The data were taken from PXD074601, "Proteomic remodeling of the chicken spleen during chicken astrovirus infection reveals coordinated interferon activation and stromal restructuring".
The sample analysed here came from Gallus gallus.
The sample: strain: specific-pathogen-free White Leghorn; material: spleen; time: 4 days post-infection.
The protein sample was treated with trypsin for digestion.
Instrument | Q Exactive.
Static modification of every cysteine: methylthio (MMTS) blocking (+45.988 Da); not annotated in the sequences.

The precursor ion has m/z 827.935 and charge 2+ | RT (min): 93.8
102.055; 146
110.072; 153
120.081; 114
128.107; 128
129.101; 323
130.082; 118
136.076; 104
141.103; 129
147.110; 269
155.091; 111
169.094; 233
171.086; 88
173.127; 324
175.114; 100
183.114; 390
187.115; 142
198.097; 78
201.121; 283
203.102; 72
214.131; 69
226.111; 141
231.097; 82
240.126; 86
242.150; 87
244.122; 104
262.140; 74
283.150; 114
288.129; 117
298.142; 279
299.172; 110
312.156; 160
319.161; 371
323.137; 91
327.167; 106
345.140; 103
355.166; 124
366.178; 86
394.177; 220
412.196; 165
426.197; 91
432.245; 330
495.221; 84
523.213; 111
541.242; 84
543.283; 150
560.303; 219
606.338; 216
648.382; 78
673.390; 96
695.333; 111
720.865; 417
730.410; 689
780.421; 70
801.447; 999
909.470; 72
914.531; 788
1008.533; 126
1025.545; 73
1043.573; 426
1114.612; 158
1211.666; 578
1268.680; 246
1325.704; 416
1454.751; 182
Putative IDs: {"VTEGGPAEIAGLQIGDK": 0.99}
Theoretical neutral mass: 1653.8574 Da | Share of listed intensity explained: 65% | Source protein: Tax1-binding protein 3 (TAX1BP3, A0A8V1ANM3) | Order not shown by the fragments: V1-T2, D16-K17
Matched peaks:
102.055; 146 immonium E
110.072; 153 n/a
120.081; 114 n/a
128.107; 128 n/a
129.101; 323 y1-H2O
130.082; 118 n/a
136.076; 104 n/a
141.103; 129 n/a
147.110; 269 n/a
155.091; 111 n/a
169.094; 233 n/a
171.086; 88 n/a
173.127; 324 a2
175.114; 100 n/a
183.114; 390 b2-H2O
187.115; 142 n/a
198.097; 78 n/a
201.121; 283 b2
203.102; 72 int. TE-CO
214.131; 69 n/a
226.111; 141 n/a
231.097; 82 int. TE
240.126; 86 n/a
242.150; 87 int. LQ
244.122; 104 n/a
262.140; 74 y2
283.150; 114 n/a
288.129; 117 n/a
298.142; 279 int. PAE
299.172; 110 int. GLQ
312.156; 160 b3-H2O
319.161; 371 y3
323.137; 91 n/a
327.167; 106 n/a
345.140; 103 int. TEGG
355.166; 124 n/a
366.178; 86 n/a
394.177; 220 n/a
412.196; 165 n/a
426.197; 91 b5-H2O
432.245; 330 y4
495.221; 84 n/a
523.213; 111 n/a
541.242; 84 n/a
543.283; 150 y5-NH3
560.303; 219 y5
606.338; 216 y12++
648.382; 78 n/a
673.390; 96 y6
695.333; 111 n/a
720.865; 417 n/a
730.410; 689 y7
780.421; 70 n/a
801.447; 999 y8
909.470; 72 n/a
914.531; 788 y9
1008.533; 126 n/a
1025.545; 73 n/a
1043.573; 426 y10
1114.612; 158 y11
1211.666; 578 y12
1268.680; 246 y13
1325.704; 416 y14
1454.751; 182 y15